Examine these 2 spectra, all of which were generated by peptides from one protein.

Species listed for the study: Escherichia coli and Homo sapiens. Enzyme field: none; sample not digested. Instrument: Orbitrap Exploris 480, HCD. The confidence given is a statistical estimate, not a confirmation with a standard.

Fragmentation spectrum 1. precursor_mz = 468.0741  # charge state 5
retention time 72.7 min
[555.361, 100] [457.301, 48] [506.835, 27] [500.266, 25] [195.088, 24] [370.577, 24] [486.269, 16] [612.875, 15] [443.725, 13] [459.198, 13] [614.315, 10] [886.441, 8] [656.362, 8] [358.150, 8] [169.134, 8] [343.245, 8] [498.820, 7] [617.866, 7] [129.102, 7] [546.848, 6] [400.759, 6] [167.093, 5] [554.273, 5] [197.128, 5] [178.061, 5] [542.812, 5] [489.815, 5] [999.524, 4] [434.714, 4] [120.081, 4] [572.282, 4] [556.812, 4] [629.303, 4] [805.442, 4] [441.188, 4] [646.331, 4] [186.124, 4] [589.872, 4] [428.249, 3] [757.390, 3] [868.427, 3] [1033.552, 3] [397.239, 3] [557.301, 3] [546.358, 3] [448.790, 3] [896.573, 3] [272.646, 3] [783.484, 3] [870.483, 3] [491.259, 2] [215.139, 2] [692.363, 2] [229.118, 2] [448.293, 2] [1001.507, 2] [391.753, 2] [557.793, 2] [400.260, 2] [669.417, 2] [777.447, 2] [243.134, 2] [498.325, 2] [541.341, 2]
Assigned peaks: 167.093 a2, 169.134 PV-CO internal, 186.124 GK internal, 195.088 b2, 197.128 PV internal, 215.139 TI internal, 229.118 ID internal, 243.134 EI internal, 343.245 y5²⁺, 358.150 b3, 370.577 y9³⁺, 391.753 y6-H2O²⁺, 400.759 y6²⁺, 428.249 IGKE internal, 441.188 b4-H2O, 443.725 b8²⁺, 448.293 y7-H2O²⁺, 448.790 y7-NH3²⁺, 457.301 y7²⁺, 459.198 b4, 491.259 b9-H2O²⁺, 498.325 y8-NH3²⁺, 500.266 b9²⁺, 506.835 y8²⁺, 546.358 y9-H2O²⁺, 546.848 y9-NH3²⁺, 554.273 b5-H2O, 555.361 y9²⁺, 556.812 b10²⁺, 572.282 b5, 612.875 y10²⁺, 629.303 b6, 669.417 y11²⁺, 783.484 y6-NH3, 868.427 b8-H2O, 886.441 b8, 896.573 y7-NH3, 999.524 b9
Proposed peptides: {"GHYTIGKEIIDPVLDRIRKL": 0.99}

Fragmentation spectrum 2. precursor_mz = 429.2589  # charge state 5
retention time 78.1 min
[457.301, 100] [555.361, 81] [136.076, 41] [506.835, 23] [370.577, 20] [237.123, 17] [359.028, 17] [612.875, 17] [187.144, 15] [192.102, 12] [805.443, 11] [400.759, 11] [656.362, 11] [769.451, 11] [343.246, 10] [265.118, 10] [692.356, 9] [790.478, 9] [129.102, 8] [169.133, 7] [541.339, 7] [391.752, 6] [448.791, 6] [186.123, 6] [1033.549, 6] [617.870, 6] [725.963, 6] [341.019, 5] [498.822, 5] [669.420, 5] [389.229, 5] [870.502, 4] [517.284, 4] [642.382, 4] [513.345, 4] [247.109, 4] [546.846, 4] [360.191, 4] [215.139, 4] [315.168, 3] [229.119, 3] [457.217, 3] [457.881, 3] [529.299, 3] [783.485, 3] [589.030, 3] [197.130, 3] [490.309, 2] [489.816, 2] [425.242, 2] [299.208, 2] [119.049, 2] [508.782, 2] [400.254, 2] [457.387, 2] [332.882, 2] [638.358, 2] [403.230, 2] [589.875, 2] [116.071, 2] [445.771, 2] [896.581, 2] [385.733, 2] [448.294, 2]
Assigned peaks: 136.076 immonium Y, 169.133 PV-CO internal, 186.123 GK internal, 187.144 TI-CO internal, 197.130 PV internal, 215.139 TI internal, 229.119 ID internal, 237.123 a2, 247.109 b2-H2O, 265.118 b2, 299.208 IGK internal, 315.168 GKE internal, 343.246 y5²⁺, 360.191 b3-H2O, 370.577 y9³⁺, 391.752 y6-H2O²⁺, 400.254 TIGK internal, 400.759 y6²⁺, 403.230 b7²⁺, 425.242 IDPV internal, 448.294 y7-H2O²⁺, 448.791 y7-NH3²⁺, 457.301 y7²⁺, 506.835 y8²⁺, 517.284 b9²⁺, 546.846 y9-NH3²⁺, 555.361 y9²⁺, 589.030 y15³⁺, 612.875 y10²⁺, 669.420 y11²⁺, 692.356 b6, 725.963 y12²⁺, 783.485 y6-NH3, 790.478 y13²⁺, 805.443 b7, 896.581 y7-NH3, 1033.549 b9
Proposed peptides: {"YTIGKEIIDPVLDRIRKL": 0.99}

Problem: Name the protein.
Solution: Tubulin alpha-4A chain (TUBA4A, P68366, Homo sapiens).

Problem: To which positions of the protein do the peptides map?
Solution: GHYTIGKEIIDPVLDRIRKL (106-125), YTIGKEIIDPVLDRIRKL (108-125).

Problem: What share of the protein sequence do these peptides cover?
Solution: 20 of 448 amino acid residues (4%).